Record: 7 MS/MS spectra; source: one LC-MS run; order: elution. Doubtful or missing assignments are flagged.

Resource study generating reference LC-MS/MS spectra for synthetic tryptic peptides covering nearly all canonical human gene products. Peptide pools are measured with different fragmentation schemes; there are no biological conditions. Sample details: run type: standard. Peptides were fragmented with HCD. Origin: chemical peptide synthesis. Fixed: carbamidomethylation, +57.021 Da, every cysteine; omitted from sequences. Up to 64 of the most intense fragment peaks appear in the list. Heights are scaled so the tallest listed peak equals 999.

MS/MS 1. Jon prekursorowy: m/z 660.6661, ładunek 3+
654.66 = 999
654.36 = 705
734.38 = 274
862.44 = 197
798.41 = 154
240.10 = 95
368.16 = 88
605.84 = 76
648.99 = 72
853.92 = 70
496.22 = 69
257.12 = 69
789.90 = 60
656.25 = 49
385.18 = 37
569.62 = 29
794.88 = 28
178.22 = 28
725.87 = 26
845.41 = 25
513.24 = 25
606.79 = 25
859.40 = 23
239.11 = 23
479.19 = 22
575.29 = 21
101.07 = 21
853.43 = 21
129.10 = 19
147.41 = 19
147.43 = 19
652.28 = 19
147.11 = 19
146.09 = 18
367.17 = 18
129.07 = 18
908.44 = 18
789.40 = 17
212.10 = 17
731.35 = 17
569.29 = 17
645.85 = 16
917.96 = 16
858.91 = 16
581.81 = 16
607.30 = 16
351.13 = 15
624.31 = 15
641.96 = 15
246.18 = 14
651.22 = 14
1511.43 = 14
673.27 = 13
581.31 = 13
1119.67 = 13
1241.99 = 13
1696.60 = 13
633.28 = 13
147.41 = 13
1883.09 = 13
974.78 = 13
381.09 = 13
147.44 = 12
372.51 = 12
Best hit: QQQQCPPQRAQQQQVK (prob. 0.90)
Monoisotopic mass: 1978.9755 Da | Bonds covered: 7 of 15 | Order not shown by the fragments: P7-Q14
Peak annotations: 101.07 -> a_1; 129.10 -> y_1-H2O; 147.11 -> y_1; 239.11 -> b_2-H2O; 240.10 -> b_2-NH3; 246.18 -> y_2; 257.12 -> b_2; 367.17 -> b_3-H2O; 368.16 -> b_3-NH3; 385.18 -> b_3; 496.22 -> b_4-NH3; 513.24 -> b_4; 575.29 -> y_14+++; 605.84 -> y_10++; 645.85 -> y_11-NH3++; 654.36 -> y_11++; 654.66 -> precursor-H2O+++; 656.25 -> b_5-NH3; 673.27 -> b_5; 725.87 -> y_12-NH3++; 734.38 -> y_12++; 789.90 -> y_13-NH3++; 794.88 -> b_13-H2O++; 798.41 -> y_13++; 853.92 -> y_14-NH3++; 858.91 -> b_14-H2O++; 859.40 -> b_14-H2O++ M+1; 862.44 -> y_14++; 908.44 -> b_15-H2O++; 917.96 -> y_15-NH3++

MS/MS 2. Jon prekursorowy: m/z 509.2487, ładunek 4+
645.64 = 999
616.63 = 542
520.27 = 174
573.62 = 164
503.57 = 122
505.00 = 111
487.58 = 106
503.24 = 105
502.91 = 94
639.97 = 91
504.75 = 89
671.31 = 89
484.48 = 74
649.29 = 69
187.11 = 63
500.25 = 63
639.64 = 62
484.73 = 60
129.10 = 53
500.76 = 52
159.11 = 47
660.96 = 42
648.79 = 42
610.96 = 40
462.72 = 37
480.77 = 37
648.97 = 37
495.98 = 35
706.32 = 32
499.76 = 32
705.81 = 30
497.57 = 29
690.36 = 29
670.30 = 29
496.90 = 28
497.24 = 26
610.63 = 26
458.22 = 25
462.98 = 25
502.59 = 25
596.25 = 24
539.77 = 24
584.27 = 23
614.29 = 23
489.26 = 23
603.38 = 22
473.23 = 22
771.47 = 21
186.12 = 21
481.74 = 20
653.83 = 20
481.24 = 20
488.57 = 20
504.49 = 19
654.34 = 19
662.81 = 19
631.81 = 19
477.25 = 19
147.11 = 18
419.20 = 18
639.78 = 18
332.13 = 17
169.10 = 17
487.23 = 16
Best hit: VSECPHTYQNRRPFSR (prob. 0.75)
Peak annotations: 159.11 -> a_2; 169.10 -> b_2-H2O; 187.11 -> b_2; 462.72 -> y_14++++; 462.98 -> y_14++++ M+1; 484.48 -> y_15++++; 484.73 -> y_15++++ M+1; 504.75 -> precursor-H2O++++; 505.00 -> precursor-NH3++++; 520.27 -> y_12+++; 573.62 -> y_13+++; 616.63 -> y_14+++; 645.64 -> y_15+++

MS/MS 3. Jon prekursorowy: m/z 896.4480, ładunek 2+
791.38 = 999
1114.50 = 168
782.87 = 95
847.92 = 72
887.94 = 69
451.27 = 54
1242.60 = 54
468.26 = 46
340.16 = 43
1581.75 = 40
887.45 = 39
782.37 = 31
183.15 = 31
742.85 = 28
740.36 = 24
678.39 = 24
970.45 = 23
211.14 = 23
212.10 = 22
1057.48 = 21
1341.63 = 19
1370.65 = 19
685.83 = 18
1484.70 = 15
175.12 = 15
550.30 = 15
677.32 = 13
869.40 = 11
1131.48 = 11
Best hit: PLPNQKGSTESSDYLR (prob. 0.99)
Monoisotopic mass: 1790.8799 Da | Bonds covered: 12 of 15 | Order not shown by the fragments: S11-D13, Y14-L15
Peak annotations: 175.12 -> y_1; 183.15 -> a_2; 211.14 -> b_2; 212.10 -> int PN; 340.16 -> int PNQ; 451.27 -> y_3; 468.26 -> int PNQK; 550.30 -> b_5; 677.32 -> y_12-NH3++; 678.39 -> b_6; 685.83 -> y_12++; 740.36 -> y_6; 742.85 -> y_13++; 782.37 -> y_14-H2O++; 782.87 -> y_14-NH3++; 791.38 -> y_14++; 847.92 -> y_15++; 869.40 -> y_7; 887.45 -> precursor-H2O++; 887.94 -> precursor-NH3++; 970.45 -> y_8; 1057.48 -> y_9; 1114.50 -> y_10; 1242.60 -> y_11; 1341.63 -> b_13; 1370.65 -> y_12; 1484.70 -> y_13; 1581.75 -> y_14

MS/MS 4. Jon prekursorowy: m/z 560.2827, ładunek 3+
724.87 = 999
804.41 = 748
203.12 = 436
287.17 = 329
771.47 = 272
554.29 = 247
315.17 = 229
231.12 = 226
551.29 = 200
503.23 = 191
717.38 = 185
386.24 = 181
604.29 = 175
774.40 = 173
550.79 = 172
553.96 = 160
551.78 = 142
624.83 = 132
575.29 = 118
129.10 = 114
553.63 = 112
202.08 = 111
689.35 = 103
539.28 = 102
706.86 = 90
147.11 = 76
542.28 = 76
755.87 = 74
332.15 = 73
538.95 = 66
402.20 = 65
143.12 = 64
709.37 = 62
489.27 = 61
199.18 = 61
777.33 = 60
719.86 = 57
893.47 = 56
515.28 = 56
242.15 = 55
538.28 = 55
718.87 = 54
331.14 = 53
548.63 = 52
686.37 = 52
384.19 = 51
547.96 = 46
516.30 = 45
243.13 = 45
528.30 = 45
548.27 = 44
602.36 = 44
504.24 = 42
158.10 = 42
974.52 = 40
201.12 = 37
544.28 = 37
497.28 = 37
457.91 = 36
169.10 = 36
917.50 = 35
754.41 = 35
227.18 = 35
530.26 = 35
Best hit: MVAEVCSMPAASAVKK (prob. 0.99)
Monoisotopic mass: 1677.8252 Da | Bonds covered: 8 of 15 | Order not shown by the fragments: C6-S7, P9-K15
Peak annotations: 129.10 -> y_1-H2O; 147.11 -> y_1; 203.12 -> a_2; 231.12 -> b_2; 386.24 -> y_8++; 497.28 -> int PAASAV; 530.26 -> b_5; 554.29 -> precursor-H2O+++; 575.29 -> y_11++; 624.83 -> y_12++; 689.35 -> y_13++; 724.87 -> y_14++; 771.47 -> y_8; 774.40 -> y_15++; 777.33 -> b_7

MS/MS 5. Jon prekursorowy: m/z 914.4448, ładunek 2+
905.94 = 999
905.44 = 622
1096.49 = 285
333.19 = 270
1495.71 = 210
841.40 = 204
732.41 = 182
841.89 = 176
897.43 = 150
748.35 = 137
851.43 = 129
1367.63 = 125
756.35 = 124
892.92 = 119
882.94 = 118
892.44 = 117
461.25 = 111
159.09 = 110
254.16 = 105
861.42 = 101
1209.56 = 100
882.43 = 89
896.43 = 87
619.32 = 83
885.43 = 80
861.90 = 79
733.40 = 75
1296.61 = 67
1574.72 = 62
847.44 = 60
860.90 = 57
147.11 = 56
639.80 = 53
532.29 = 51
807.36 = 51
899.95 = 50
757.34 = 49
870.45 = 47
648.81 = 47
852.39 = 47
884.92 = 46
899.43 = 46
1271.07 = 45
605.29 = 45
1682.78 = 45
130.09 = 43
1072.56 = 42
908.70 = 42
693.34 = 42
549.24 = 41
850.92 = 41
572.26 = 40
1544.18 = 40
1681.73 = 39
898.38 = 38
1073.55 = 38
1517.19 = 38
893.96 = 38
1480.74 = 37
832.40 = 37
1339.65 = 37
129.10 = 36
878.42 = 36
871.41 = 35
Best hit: RPSCAPSPQDLSAQWK (prob. 0.99)
Monoisotopic mass: 1826.8734 Da | Bonds covered: 10 of 15 | Order not shown by the fragments: R1-P2, S3-A5, P6-S7, P8-Q9
Peak annotations: 129.10 -> y_1-H2O; 130.09 -> y_1-NH3; 147.11 -> y_1; 159.09 -> W immonium; 254.16 -> b_2; 333.19 -> y_2; 461.25 -> y_3; 532.29 -> y_4; 572.26 -> b_5; 605.29 -> b_11++; 619.32 -> y_5; 639.80 -> b_12-H2O++; 648.81 -> b_12++; 732.41 -> y_6; 748.35 -> b_14++; 756.35 -> b_7; 832.40 -> b_15-H2O++; 841.40 -> b_15++; 847.44 -> y_7; 905.44 -> precursor-H2O++; 905.94 -> precursor-NH3++; 1072.56 -> y_9; 1096.49 -> b_10; 1209.56 -> b_11; 1296.61 -> b_12; 1339.65 -> a_13; 1367.63 -> b_13; 1495.71 -> b_14; 1574.72 -> y_14

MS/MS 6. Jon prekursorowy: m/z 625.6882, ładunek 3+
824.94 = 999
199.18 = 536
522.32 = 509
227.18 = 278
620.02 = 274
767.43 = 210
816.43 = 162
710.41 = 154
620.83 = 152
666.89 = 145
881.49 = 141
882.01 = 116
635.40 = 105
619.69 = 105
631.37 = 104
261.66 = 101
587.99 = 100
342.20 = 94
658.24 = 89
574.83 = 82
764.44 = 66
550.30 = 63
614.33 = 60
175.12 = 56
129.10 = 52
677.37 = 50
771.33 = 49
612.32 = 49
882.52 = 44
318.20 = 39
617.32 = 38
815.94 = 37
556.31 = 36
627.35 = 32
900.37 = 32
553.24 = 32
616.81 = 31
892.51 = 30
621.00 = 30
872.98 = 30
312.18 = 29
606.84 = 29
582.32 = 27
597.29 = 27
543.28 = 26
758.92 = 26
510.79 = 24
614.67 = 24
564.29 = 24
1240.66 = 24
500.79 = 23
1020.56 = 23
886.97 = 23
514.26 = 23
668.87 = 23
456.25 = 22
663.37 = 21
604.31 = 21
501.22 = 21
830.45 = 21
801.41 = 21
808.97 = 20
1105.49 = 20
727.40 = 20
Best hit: LLDNSALKQQELPIHR (prob. 0.99)
Monoisotopic mass: 1874.0374 Da | Bonds covered: 14 of 15 | Order not shown by the fragments: P13-I14
Peak annotations: 175.12 -> y_1; 199.18 -> a_2; 227.18 -> b_2; 261.66 -> y_4++; 312.18 -> y_2; 318.20 -> y_5++; 342.20 -> b_3; 456.25 -> b_4; 510.79 -> y_8++; 514.26 -> int KQQE; 522.32 -> y_4; 543.28 -> b_5; 550.30 -> y_14+++; 556.31 -> b_10++; 574.83 -> y_9++; 587.99 -> y_15+++; 597.29 -> b_6-NH3; 612.32 -> b_11-NH3++; 619.69 -> precursor-H2O+++; 620.02 -> precursor-NH3+++; 620.83 -> b_11++; 631.37 -> y_10++; 635.40 -> y_5; 666.89 -> y_11++; 677.37 -> b_12++; 710.41 -> y_12++; 727.40 -> b_7; 758.92 -> y_13-NH3++; 764.44 -> y_6; 767.43 -> y_13++; 815.94 -> y_14-H2O++; 816.43 -> y_14-NH3++; 824.94 -> y_14++; 881.49 -> y_15++; 892.51 -> y_7; 1020.56 -> y_8; 1240.66 -> b_11

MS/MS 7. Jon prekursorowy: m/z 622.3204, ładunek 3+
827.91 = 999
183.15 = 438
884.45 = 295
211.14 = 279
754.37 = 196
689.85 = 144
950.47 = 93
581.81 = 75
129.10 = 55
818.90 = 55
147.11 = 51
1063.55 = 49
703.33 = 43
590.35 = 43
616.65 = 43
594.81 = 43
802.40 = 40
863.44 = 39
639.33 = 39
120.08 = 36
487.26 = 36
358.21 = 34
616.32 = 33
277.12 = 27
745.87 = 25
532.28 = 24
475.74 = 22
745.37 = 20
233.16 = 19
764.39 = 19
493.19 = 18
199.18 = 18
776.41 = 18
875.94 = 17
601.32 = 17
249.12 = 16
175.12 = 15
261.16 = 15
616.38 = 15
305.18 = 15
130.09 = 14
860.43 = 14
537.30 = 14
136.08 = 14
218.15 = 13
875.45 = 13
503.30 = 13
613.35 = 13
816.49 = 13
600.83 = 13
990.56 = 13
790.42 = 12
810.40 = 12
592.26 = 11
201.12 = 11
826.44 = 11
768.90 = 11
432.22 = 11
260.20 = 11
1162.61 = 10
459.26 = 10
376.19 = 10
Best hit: PLFETDVLSSWRESAK (prob. 0.99)
Monoisotopic mass: 1863.9367 Da | Bonds covered: 13 of 15 | Order not shown by the fragments: W11-E13
Peak annotations: 120.08 -> F immonium; 129.10 -> y_1-H2O; 130.09 -> y_1-NH3; 147.11 -> y_1; 183.15 -> a_2; 201.12 -> y_2-NH3; 211.14 -> b_2; 218.15 -> y_2; 233.16 -> int LF-CO; 249.12 -> int FE-CO; 261.16 -> int LF; 277.12 -> int FE; 305.18 -> y_3; 358.21 -> b_3; 432.22 -> y_7++; 459.26 -> a_4; 475.74 -> y_8++; 487.26 -> b_4; 493.19 -> int FETD; 532.28 -> y_9++; 581.81 -> y_10++; 616.32 -> precursor-H2O+++; 616.65 -> precursor-NH3+++; 639.33 -> y_11++; 689.85 -> y_12++; 703.33 -> b_6; 745.37 -> y_13-H2O++; 745.87 -> y_13-H2O++ M+1; 754.37 -> y_13++; 776.41 -> y_6; 802.40 -> b_7; 818.90 -> y_14-H2O++; 827.91 -> y_14++; 863.44 -> y_7; 875.45 -> y_15-H2O++; 875.94 -> y_15-NH3++; 884.45 -> y_15++; 950.47 -> y_8; 1063.55 -> y_9